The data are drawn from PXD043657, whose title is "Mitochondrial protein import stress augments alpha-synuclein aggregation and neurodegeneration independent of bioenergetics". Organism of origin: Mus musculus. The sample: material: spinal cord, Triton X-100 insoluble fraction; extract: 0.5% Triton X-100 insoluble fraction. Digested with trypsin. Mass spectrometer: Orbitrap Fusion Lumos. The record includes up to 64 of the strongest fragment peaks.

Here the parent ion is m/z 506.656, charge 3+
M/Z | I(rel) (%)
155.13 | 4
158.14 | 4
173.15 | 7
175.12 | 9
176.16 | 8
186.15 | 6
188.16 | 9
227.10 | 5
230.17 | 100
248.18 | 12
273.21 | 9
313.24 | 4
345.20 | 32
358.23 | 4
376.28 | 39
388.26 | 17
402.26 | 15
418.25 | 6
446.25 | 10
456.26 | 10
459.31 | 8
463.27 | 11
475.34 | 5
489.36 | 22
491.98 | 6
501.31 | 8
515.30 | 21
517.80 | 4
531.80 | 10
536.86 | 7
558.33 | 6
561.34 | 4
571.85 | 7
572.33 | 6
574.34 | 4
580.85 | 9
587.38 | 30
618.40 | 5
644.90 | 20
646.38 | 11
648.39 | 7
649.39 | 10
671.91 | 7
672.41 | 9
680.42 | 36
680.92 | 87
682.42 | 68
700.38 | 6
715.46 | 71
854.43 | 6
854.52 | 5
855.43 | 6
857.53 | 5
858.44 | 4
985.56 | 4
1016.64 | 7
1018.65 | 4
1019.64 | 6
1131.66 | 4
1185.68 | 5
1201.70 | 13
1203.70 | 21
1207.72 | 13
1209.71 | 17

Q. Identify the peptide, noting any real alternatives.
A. [+229.1629]-DTK[+229.1629]PELK[+229.1629]
Probability: 0.99

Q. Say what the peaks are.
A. 376.28 y1, 489.36 y2, 618.40 y3, 715.46 y4, 358.23 y4++, 536.86 y5++, 587.38 y6++, 345.20 b1, 446.25 b2, 402.26 b3++, 515.30 b5++, 571.85 b6++, 418.25 a2, 230.17 cleaved tag

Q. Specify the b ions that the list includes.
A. b1, b2, b3, b5 and b6.

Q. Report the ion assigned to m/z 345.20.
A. Assignment for m/z 345.20: b1, i.e. the first residue (D), charge 1+.

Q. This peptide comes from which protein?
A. Microtubule-associated protein 1A (Map1a, Q9QYR6), residues 451 to 457.